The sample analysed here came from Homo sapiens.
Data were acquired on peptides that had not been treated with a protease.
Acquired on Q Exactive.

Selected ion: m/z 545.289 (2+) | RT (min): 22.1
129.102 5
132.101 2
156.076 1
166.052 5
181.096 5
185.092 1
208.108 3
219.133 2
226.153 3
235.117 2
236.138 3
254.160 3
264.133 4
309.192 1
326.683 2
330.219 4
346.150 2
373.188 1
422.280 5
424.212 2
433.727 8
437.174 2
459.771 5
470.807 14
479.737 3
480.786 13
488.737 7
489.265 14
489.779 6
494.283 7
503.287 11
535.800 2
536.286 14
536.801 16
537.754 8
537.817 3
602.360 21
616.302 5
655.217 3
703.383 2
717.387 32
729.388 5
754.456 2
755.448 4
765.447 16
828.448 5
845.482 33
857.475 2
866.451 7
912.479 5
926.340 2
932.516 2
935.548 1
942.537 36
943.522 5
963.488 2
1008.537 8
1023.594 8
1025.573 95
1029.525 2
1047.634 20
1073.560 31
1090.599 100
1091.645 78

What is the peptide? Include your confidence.
M(+15.99)PKDVRQSL
Estimated confidence: 0.99

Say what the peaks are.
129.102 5 n/a
132.101 2 y(1)
156.076 1 n/a
166.052 5 n/a
181.096 5 b(2)-CH4SO
185.092 1 n/a
208.108 3 n/a
219.133 2 y(2)
226.153 3 n/a
235.117 2 n/a
236.138 3 n/a
254.160 3 n/a
264.133 4 n/a
309.192 1 b(3)-CH4SO
326.683 2 n/a
330.219 4 n/a
346.150 2 n/a
373.188 1 b(3)
422.280 5 n/a
424.212 2 n/a
433.727 8 n/a
437.174 2 n/a
459.771 5 n/a
470.807 14 n/a
479.737 3 b(8)++
480.786 13 n/a
488.737 7 n/a
489.265 14 n/a
489.779 6 n/a
494.283 7 n/a
503.287 11 y(4)
535.800 2 n/a
536.286 14 precursor-H2O++
536.801 16 n/a
537.754 8 n/a
537.817 3 n/a
602.360 21 y(5)
616.302 5 n/a
655.217 3 n/a
703.383 2 n/a
717.387 32 y(6)
729.388 5 n/a
754.456 2 n/a
755.448 4 n/a
765.447 16 n/a
828.448 5 y(7)-NH3
845.482 33 y(7)
857.475 2 n/a
866.451 7 n/a
912.479 5 n/a
926.340 2 n/a
932.516 2 n/a
935.548 1 n/a
942.537 36 y(8)
943.522 5 n/a
963.488 2 n/a
1008.537 8 n/a
1023.594 8 n/a
1025.573 95 n/a
1029.525 2 n/a
1047.634 20 n/a
1073.560 31 n/a
1090.599 100 n/a
1091.645 78 n/a

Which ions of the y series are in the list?
y1, y2, y4, y5, y6, y7 and y8.